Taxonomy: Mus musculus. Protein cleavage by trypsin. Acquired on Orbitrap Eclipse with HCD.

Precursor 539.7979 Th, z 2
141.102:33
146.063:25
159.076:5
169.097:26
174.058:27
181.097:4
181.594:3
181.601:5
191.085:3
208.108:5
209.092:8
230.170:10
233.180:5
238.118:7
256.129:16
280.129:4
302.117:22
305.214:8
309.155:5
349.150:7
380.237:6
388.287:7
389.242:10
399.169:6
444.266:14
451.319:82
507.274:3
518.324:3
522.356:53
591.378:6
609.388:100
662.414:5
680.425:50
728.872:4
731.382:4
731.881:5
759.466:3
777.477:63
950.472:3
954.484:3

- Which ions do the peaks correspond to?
  141.102  PA-CO internal
146.063  a1
159.076  AS internal
169.097  PA internal
174.058  b1
238.118  PAS-H2O internal
256.129  PAS internal
302.117  b2
305.214  intact tag
380.237  y5-H2O++
389.242  y5++
399.169  b3
444.266  y6-H2O++
451.319  y1
522.356  y2
591.378  y3-H2O
609.388  y3
662.414  y4-H2O
680.425  y4
759.466  y5-H2O
777.477  y5

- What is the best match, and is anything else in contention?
  [+42.0106]-MQPASAK[+304.2071] - very strong, 99%

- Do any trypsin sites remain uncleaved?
  None present.

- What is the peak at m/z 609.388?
  mz=609.388; ion=y3; description=the last 3 residues (SAK), charge 1+

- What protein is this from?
  Prostaglandin E synthase 3 (Ptges3, Q9R0Q7), residues 1 to 7.